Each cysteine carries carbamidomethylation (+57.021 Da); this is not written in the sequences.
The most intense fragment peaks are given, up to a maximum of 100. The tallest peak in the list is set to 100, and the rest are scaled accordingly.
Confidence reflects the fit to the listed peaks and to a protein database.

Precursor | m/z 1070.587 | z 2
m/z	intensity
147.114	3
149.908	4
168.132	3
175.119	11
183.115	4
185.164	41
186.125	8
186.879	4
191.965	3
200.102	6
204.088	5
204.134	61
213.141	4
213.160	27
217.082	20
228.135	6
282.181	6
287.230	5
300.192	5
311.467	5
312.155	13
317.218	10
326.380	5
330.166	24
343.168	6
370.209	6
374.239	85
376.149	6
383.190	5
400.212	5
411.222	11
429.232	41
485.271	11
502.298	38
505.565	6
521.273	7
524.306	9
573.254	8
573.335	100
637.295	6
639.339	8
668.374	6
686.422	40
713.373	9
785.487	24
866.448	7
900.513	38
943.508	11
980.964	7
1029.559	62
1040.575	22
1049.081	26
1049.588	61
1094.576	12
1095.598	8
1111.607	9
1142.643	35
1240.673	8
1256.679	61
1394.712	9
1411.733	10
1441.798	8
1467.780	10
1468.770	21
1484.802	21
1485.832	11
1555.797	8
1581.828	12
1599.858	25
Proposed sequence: VISELNGK(carb)NIEDVIAQGIGK - 99%
Chemical formula: C92H158N26O32
Monoisotopic mass: 2139.1535 Da
Matched intensity: 70%
Observed mass: 2139.159 Da
Residues whose order the peaks leave open: V1-I2, L5-N6, G7-K8
Marked peaks:
- 147.11: y1
- 185.16: a2
- 186.13: y2-H2O
- 200.10: AQ internal
- 204.13: y2
- 213.16: b2
- 217.08: SE internal
- 228.14: LN internal
- 282.18: b3-H2O
- 300.19: b3
- 312.16: ISE-H2O internal
- 317.22: y3
- 330.17: ISE internal
- 370.21: IAQG internal
- 374.24: y4
- 411.22: b4-H2O
- 429.23: b4
- 485.27: y5-NH3
- 502.30: y5
- 524.31: b5-H2O
- 573.34: y6
- 639.34: b6-NH3
- 686.42: y7
- 785.49: y8
- 900.51: y9
- 1029.56: y10
- 1094.58: b10-NH3
- 1111.61: b10
- 1142.64: y11
- 1256.68: y12
- 1467.78: y14-NH3
- 1484.80: y14
- 1581.83: y15-NH3

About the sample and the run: The sample is from Homo sapiens. The protease here was trypsin. Ions fragmented via HCD.